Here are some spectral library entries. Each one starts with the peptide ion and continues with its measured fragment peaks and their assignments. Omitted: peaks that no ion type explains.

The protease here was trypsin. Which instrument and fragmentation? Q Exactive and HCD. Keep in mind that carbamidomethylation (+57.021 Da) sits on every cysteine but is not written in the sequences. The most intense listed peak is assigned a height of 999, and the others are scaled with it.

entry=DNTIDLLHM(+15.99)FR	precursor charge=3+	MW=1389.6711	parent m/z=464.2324
110.072 781 <immonium H>;
120.081 659 <immonium F>;
175.119 452 <y1>;
213.051 428 <b2-17>;
230.077 563 <b2>;
271.646 804 <y4-64^2>;
303.646 464 <y4^2>;
322.186 373 <y2>;
405.222 789 <y3-64>;
442.242 620 <y7-64^2>;
469.221 491 <y3>;
474.242 685 <y7^2>;
542.285 999 <y4-64>;
606.282 887 <y4>;
655.367 858 <y5-64>;
719.362 355 <y5>;
883.475 802 <y7-64>
Probability correct: 99%

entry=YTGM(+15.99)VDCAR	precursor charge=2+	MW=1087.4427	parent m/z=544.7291
136.076 999 <immonium Y>;
159.077 105 <internal-TG>;
205.064 120 <internal-GM(+15.99)>;
237.122 405 <a2>;
265.119 136 <b2>;
304.128 135 <b3-18>;
406.186 203 <y3>;
504.187 95 <y4-17>;
521.214 348 <y4>;
620.279 547 <y5>;
760.339 797 <y7-64>;
824.340 576 <y7>;
861.384 220 <y8-64>;
925.378 192 <y8>
Probability correct: 99%